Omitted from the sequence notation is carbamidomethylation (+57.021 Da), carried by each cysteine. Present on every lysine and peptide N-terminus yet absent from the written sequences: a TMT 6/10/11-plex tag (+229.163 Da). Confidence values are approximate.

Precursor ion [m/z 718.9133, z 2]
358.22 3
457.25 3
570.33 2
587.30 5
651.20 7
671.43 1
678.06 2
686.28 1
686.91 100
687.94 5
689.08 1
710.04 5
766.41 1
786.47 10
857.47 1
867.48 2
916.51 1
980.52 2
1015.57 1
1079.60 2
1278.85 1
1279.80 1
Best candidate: QVLTDAGM[Oxidation]K (very strong, 99%)
Modified residues: oxidation on M8
Elemental formula: C56[13C]8H111N13[15N]2O19S
Calculated mass: 1435.8110 Da
Error: +0.7 ppm
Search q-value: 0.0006
Interpreted peaks: 457.25 b2+ | 570.33 b3+ | 671.43 b4+ | 710.04 parent-H2O++ | 766.41 y5+ | 786.47 b5+ | 857.47 b6+ | 867.48 y6+ | 980.52 y7+ | 1079.60 y8+

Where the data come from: The sample was taken from Paratrimastix pyriformis. The sample: material: cells; tmt channels: differential centrifugation subcellular fractions (LOPIT). Digest: trypsin. Fragmentation was carried out by CID, with Orbitrap Fusion as the instrument. Fragment tolerance: 0.5 m/z.